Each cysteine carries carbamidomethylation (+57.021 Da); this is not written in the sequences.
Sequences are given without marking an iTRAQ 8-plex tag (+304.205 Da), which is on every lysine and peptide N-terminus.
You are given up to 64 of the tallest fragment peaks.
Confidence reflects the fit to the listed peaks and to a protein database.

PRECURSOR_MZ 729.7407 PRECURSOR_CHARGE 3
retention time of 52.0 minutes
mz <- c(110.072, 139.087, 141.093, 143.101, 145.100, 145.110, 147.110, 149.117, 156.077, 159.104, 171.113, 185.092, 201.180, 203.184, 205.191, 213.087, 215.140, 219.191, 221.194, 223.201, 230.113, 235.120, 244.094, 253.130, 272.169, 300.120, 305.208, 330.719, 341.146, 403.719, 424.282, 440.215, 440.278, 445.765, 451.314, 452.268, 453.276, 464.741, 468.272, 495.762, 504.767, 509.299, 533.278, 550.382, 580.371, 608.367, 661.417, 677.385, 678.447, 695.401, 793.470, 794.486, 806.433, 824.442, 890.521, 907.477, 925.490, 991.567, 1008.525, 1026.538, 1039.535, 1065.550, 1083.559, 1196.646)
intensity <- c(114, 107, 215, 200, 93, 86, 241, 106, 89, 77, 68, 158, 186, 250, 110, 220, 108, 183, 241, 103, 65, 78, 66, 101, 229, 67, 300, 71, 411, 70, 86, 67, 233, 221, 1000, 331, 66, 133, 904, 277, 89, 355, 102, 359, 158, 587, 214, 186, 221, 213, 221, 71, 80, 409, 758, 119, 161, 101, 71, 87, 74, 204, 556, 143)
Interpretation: FGVSETTGLTPDQVK
Assignment confidence: near certain, 99%
Modifications: only the fixed ones
Calculated monoisotopic mass: 2186.2044 Da
Explained intensity: 57%
Bonds covered: 13 of 14
Specificity: one end was not made by the enzyme
Order not fixed by the main ion series: F1-G2
Peak identities: int. GL at 171.113, int. PD-CO at 185.092, int. PD at 213.087, int. LT at 215.140, int. DQ at 244.094, int. PDQ at 341.146, a1 at 424.282, int. PDQV at 440.215, y5++ at 445.765, y1 at 451.314, b2 at 509.299, y2 at 550.382, a3 at 580.371, b3 at 608.367, y3-NH3 at 661.417, b4-H2O at 677.385, y3 at 678.447, b4 at 695.401, y4 at 793.470, b5-H2O at 806.433, b5 at 824.442, y5 at 890.521, b6-H2O at 907.477, b6 at 925.490, y6 at 991.567, b7-H2O at 1008.525, b7 at 1026.538, b8-H2O at 1065.550, b8 at 1083.559, b9 at 1196.646

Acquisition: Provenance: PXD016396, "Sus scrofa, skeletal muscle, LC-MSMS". This sample is of Sus scrofa domesticus origin. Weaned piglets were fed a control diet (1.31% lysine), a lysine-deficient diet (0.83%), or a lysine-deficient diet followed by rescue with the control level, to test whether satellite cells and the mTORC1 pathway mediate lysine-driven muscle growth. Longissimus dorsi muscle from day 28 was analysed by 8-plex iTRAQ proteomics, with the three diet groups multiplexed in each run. Recorded for this sample: run type: fraction series; strain: Duroc x Landrace x Large White crossbred; material: longissimus dorsi skeletal muscle; multiplexed diets: control (1.31% lysine), lysine deficiency (0.83% lysine), lysine rescue, pooled reference; fraction: 14. The proteins had been digested by trypsin. Which instrument and fragmentation? Orbitrap Fusion and HCD.